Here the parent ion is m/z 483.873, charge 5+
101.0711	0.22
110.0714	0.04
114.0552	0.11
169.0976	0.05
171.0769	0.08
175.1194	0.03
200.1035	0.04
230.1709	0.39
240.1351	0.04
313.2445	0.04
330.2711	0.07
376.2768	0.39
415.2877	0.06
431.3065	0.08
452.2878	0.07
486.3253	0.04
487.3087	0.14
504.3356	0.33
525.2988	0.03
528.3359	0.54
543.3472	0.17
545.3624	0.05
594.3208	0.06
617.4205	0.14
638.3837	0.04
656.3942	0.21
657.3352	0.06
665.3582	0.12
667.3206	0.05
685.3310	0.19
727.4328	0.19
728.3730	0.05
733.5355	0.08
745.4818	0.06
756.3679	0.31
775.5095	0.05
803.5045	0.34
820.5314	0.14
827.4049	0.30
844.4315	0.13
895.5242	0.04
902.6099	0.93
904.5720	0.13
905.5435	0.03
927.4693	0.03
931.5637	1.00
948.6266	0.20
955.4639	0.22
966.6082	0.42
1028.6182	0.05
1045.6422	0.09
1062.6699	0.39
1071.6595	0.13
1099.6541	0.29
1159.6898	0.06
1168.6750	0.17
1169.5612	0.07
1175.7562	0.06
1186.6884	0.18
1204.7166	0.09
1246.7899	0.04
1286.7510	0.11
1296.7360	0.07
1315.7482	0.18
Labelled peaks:
101.07 → immonium Q
110.07 → immonium H
230.17 → intact tag
376.28 → y1
525.30 → b3
657.34 → a4
667.32 → b4-H2O
685.33 → b4
728.37 → a5
733.54 → y2
756.37 → b5
827.40 → b6
927.47 → a7
948.63 → y4
955.46 → b7
1045.64 → y5-NH3
1062.67 → y5
1169.56 → b9
1175.76 → y6
1246.79 → y7
Putative IDs: {"(+229.16)-HGTC(+57.02)AAQVDALNSQK(+229.16)K(+229.16)": "99%"}
Mods: a TMT 6/10/11-plex tag on the N-terminus, carbamidomethylation on C4, a TMT 6/10/11-plex tag on K15 and a TMT 6/10/11-plex tag on K16; Monoisotopic mass: 2414.3309 Da; Bond coverage: 11 of 15; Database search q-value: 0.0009; Protein's organism: Homo sapiens

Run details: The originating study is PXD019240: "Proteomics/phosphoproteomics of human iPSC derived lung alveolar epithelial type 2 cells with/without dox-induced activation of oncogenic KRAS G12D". Biological source: Homo sapiens. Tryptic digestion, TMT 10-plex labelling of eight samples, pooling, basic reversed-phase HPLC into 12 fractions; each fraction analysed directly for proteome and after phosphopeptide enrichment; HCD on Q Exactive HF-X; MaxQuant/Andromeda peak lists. Conditions of this sample: strain: iPSC line with NKX2-1 GFP and SFTPC tdTomato reporters; material: iPSC-derived alveolar epithelial type 2 cells; genotype: doxycycline-inducible KRAS G12D in AAVS1; extract: whole proteome; tmt mix: doxycycline vs vehicle. For digestion, trypsin was used. Instrument for these spectra: Q Exactive HF-X. Charge deconvolution was applied to those fragments whose charge was readable.